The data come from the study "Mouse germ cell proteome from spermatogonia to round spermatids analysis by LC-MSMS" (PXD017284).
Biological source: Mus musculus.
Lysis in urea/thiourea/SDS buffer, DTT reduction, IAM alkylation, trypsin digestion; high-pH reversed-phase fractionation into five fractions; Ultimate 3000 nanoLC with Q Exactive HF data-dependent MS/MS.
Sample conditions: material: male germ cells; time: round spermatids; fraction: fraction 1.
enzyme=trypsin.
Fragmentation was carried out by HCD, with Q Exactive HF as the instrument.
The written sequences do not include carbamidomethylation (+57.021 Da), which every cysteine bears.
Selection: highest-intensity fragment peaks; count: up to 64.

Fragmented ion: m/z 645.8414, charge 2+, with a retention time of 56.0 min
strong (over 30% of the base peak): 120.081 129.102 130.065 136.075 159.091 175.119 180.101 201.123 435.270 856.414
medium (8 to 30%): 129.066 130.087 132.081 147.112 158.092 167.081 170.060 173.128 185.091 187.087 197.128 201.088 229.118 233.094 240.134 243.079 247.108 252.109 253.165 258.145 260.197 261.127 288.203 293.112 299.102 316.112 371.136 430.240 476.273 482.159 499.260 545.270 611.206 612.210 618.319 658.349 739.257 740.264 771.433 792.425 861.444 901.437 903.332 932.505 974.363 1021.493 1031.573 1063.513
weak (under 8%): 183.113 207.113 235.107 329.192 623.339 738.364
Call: IRNDELDFLR
Match probability: 99%
Modified residues: none
Mass error: -3.5 ppm
Bond coverage: 5 of 9
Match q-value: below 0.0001
Source protein: TBC1 domain family member 31 (Tbc1d31, Q6NXY1)
Protein positions: 695-704
Measured neutral mass: 1289.668 Da
Residues whose order the peaks leave open: I1-R2, N3-D4, E5-D7
Labelled peaks: 120.08 [F immonium]; 158.09 [y1-NH3]; 175.12 [y1]; 253.17 [b2-NH3]; 288.20 [y2]; 435.27 [y3]; 499.26 [b4]; 792.43 [y6]; 856.41 [b7]; 1021.49 [y8]
Likely also present: EVYELLDTPGR, 2+, precursor 646.33. Ions: 229.12 [b2]; 329.19 [y3]; 430.24 [y4]; 545.27 [y5]; 658.35 [y6]; 771.43 [y7]